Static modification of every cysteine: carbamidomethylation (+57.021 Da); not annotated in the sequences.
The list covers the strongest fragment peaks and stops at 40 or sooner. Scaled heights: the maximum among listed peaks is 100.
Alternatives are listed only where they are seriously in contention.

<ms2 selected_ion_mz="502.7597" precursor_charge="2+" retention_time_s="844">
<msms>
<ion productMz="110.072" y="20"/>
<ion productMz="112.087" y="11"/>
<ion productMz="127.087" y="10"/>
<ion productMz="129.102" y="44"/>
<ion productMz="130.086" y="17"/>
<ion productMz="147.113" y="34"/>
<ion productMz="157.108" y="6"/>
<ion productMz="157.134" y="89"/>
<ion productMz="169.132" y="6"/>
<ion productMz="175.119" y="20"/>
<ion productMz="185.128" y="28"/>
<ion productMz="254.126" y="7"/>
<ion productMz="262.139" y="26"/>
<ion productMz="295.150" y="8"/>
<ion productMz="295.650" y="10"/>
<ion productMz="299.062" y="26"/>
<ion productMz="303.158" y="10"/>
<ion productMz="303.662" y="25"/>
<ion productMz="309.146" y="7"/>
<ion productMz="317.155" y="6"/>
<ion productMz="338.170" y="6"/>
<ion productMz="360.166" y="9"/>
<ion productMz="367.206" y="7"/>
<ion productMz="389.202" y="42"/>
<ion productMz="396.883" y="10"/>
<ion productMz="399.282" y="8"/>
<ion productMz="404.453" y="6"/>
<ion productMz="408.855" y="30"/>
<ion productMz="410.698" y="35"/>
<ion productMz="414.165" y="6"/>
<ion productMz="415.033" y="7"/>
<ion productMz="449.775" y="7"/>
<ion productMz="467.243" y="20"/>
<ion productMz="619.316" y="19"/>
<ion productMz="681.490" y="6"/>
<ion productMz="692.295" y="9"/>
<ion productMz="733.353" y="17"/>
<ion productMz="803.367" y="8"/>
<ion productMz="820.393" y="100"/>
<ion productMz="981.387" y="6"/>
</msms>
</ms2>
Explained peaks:
147.113  y1 +K
262.139  y2 +D
619.316  y5 +SNR
733.353  y6 +N
820.393  y7 +S
410.698  y7^2
467.243  y8^2 +L
185.128  b2 +AL
129.102  y1-H2O
130.086  y1-NH3
803.367  y7-NH3
157.134  a2
112.087  immonium R-NH3
Likeliest peptide: ALSNSNRDK
Reliability: 99%
Alternatives: none
PTMs: none
Theoretical neutral mass: 1003.5047 Da
Error: +0.2 ppm
Share of listed intensity explained: 58%
Taxon: Homo sapiens
Measured neutral mass: 1003.505 Da

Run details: In terms of species, the sample is from Homo sapiens. The sample: material: cell line; strain: OVISE. Proteolytic enzyme: trypsin. Ion dissociation was performed by HCD.